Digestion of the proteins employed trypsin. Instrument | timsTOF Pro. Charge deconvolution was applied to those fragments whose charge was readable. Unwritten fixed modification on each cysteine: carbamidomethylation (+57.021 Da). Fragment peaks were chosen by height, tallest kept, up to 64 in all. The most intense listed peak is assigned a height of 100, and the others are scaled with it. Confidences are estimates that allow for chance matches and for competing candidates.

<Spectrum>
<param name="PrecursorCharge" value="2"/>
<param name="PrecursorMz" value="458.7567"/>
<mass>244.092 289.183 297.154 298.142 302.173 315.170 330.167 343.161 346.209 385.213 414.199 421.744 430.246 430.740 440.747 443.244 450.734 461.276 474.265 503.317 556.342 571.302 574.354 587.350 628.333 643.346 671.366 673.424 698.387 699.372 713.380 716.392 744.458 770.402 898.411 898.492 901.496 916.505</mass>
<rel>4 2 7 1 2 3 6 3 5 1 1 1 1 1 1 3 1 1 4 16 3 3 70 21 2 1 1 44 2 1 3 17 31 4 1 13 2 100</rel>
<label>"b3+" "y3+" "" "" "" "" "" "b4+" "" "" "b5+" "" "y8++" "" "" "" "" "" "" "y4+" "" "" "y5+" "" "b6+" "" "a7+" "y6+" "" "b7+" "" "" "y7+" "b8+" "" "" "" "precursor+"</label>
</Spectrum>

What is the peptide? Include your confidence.
1. GDAVAK(hib)AAK, 90%

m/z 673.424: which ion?
At m/z 673.424 the ion is y6+, which denotes the last 6 residues (VAKAAK), charge 1+.